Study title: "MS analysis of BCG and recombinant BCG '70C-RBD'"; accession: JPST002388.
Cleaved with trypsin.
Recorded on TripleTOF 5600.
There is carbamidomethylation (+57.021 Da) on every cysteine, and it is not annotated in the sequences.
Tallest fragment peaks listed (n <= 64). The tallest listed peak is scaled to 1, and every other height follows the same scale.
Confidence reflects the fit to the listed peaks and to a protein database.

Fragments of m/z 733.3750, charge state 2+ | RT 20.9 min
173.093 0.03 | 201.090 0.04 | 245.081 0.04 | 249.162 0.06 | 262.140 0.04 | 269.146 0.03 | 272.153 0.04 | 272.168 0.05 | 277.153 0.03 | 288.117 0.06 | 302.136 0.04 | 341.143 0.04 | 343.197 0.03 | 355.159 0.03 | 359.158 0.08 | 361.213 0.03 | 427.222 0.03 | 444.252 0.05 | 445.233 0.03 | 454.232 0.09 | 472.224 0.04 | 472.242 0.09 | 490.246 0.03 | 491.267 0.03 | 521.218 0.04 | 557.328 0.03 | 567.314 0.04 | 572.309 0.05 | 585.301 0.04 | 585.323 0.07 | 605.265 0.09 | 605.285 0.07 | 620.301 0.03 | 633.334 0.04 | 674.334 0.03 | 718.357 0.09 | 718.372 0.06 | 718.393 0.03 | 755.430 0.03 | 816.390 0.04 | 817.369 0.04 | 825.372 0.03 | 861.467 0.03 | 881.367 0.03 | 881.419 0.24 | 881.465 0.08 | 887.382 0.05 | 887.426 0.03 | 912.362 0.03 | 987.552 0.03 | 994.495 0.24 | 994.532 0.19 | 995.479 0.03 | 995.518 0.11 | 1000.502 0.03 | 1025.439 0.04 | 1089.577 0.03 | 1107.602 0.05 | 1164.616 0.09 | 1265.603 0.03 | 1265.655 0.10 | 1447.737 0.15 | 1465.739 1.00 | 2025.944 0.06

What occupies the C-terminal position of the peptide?
Lysine (K).

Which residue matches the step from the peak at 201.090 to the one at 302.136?
The separation is 101.046, consistent with threonine (T) at residue mass 101.048.

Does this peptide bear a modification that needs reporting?
None to report.

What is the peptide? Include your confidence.
AETGIIYIDEVDK
ID confidence: secure

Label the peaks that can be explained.
| m/z | ion |
|---|---|
| 262.14 | y(2) +DK |
| 361.21 | y(3) +V |
| 490.25 | y(4) +E |
| 605.29 | y(5) +D |
| 718.36 | y(6) +I |
| 881.42 | y(7) +Y |
| 994.50 | y(8) +I |
| 1107.60 | y(9) +I |
| 1164.62 | y(10) +G |
| 1265.66 | y(11) +T |
| 633.33 | y(11)++ |
| 201.09 | b(2) +AE |
| 302.14 | b(3) +T |
| 359.16 | b(4) +G |
| 472.24 | b(5) +I |
| 585.32 | b(6) +I |
| 861.47 | b(8) +YI |
| 343.20 | y(3)-H2O |
| 1089.58 | y(9)-H2O |
| 341.14 | b(4)-H2O |
| 454.23 | b(5)-H2O |
| 567.31 | b(6)-H2O |
| 173.09 | a(2) |
| 557.33 | a(6) |
| 1465.74 | precursor |
| 288.12 | internal-ETG |

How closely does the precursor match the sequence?
Theory gives m/z 733.3747; the error is then +0.4 ppm.